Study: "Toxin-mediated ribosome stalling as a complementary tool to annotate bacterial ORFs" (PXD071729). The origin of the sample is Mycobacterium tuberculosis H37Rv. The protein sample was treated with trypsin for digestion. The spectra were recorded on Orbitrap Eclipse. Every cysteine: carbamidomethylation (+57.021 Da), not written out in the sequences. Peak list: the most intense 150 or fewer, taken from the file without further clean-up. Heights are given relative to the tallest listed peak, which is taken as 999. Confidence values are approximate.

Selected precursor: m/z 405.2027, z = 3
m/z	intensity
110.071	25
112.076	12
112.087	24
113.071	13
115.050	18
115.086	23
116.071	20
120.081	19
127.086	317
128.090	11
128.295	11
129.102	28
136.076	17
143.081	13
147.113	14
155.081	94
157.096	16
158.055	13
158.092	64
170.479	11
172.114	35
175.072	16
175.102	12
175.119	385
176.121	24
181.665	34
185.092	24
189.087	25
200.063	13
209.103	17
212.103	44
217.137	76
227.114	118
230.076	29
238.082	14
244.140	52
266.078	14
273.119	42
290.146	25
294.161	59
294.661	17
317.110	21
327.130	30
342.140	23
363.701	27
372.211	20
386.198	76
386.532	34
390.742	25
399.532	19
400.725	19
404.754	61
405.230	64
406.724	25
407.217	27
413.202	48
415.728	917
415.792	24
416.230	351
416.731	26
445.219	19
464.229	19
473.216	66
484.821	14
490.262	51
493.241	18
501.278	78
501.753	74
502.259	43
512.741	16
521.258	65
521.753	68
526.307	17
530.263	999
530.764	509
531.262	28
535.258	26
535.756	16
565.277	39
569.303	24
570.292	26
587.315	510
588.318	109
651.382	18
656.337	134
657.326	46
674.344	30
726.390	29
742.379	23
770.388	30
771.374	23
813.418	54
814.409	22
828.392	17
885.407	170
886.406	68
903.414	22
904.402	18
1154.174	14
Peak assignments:
530.263	y10(2+)
415.728	y7(2+)
587.315	y5
530.764	y10(2+) iso1
175.119	y1
416.230	y7(2+) iso1
127.086	a2
588.318	y5 iso1
155.081	b2
386.198	y11(3+)
501.753	y9(2+)
521.753	y10-NH3(2+)
521.258	y10-H2O(2+)
158.092	y1-NH3
294.161	y5(2+)
813.418	y7-NH3
244.140	internal SR
490.262	y4
413.202	internal PSLD
212.103	b3
502.259	y9(2+) iso1
273.119	y2-NH3
386.532	y11(3+) iso1
327.130	internal PGGD
726.390	y6-NH3
230.076	internal GGD
531.262	y10(2+) iso2
407.217	y7-NH3(2+)
363.701	y6-NH3(2+)
570.292	y5-NH3
416.731	y7(2+) iso2
290.146	y2
569.303	y5-H2O
176.121	y1 iso1
112.087	imm(R-NH3)
185.092	internal PS
317.110	internal GGDS
372.211	y6(2+)
493.241	y9-NH3(2+)
115.050	internal GG
294.661	y5(2+) iso1
157.096	internal PS-CO
128.090	a2 iso1
Interpretation: GPGGDSRPSLDR (confidence 99%)
PTMs: none
Molecular formula: C48H80N18O19
Calculated monoisotopic mass: 1212.5847 Da
Mass error: +1.3 ppm
Intensity explained: 75%
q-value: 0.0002
Protein: Carotenoid cleavage oxygenase (Rv0654, P9WPR5)
Position in protein: 346-357